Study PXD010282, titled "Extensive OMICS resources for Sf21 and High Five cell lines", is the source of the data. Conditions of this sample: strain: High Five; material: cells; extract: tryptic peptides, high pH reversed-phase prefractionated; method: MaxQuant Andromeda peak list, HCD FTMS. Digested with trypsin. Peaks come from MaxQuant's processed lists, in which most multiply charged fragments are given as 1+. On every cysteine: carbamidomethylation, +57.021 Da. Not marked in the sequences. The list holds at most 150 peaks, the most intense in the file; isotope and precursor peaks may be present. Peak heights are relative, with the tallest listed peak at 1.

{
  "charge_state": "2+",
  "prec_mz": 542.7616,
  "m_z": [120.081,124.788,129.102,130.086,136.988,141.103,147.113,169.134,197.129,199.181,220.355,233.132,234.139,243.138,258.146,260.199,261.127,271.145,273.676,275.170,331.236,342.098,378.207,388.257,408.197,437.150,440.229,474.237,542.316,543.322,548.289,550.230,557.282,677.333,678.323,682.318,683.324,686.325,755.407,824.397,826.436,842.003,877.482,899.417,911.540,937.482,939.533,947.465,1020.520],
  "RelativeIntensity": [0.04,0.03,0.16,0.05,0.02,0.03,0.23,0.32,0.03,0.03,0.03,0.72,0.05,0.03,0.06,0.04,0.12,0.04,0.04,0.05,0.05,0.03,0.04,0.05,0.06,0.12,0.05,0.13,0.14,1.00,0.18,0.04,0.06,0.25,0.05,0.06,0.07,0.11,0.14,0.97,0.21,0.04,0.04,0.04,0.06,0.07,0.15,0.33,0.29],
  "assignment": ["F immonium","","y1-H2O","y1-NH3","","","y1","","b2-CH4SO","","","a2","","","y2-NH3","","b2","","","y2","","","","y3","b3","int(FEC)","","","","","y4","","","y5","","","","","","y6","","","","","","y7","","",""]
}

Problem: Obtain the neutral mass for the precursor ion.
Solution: Neutral mass: 1083.509 Da; formula: (m/z − 1.00728) × 2.

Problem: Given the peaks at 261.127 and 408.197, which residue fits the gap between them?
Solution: The step is 147.070; phenylalanine (F) has residue mass 147.068 and matches it.

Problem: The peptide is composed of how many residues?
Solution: Residues: 8.

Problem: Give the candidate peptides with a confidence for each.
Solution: M(ox)IFECLQK
Confidence: 0.99

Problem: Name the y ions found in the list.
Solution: y1, y2, y3, y4, y5, y6 and y7.

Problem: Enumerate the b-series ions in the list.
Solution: b2 and b3.